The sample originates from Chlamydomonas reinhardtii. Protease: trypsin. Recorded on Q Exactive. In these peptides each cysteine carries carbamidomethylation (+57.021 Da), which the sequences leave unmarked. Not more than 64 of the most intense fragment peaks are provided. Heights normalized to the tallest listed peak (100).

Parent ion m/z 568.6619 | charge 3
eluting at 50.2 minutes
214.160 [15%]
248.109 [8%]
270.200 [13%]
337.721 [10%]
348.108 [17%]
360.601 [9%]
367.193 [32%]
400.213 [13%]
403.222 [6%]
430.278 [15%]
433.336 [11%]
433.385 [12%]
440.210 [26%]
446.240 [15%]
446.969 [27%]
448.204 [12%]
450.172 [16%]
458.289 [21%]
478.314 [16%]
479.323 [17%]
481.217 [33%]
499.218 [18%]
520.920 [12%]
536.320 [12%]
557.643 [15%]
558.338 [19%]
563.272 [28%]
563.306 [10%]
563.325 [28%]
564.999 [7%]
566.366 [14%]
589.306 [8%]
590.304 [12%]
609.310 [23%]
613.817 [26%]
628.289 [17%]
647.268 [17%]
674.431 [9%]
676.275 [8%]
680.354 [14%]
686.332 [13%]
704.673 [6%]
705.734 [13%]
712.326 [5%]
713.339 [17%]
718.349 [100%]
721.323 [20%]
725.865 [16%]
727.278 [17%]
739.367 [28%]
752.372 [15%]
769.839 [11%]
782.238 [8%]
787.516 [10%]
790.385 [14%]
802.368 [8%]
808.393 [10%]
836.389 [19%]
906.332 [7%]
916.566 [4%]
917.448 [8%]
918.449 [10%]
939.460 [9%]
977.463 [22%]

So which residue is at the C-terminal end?
Arginine (R).

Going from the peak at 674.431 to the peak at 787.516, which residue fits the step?
The spacing of 113.085 matches leucine or isoleucine (L/I), whose residue mass is 113.084.

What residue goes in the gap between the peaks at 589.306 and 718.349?
The residue mass of glutamate (E) is 129.043, which matches the gap of 129.043.

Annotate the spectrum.
337.721 (b(6) 2+), 403.222 (y(3)), 458.289 (b(8) 2+), 478.314 (b(4)), 558.338 (b(10) 2+), 589.306 (y(4)), 674.431 (b(6)), 718.349 (y(5)), 787.516 (b(7)), 917.448 (y(7))

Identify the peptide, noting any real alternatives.
KIVHPVLQAEWDLR
ID confidence: 99%

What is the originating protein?
NADH dehydrogenase [ubiquinone] 1 alpha subcomplex subunit 13 (CHLRE_16g664600v5, Q6UP32), residues 83 to 96.

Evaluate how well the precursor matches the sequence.
Referenced to the computed m/z of 568.6579, the error is +7.0 ppm.

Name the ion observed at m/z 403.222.
The peak at m/z 403.222 is assigned to y(3), which represents the last 3 residues (DLR), charge 1+.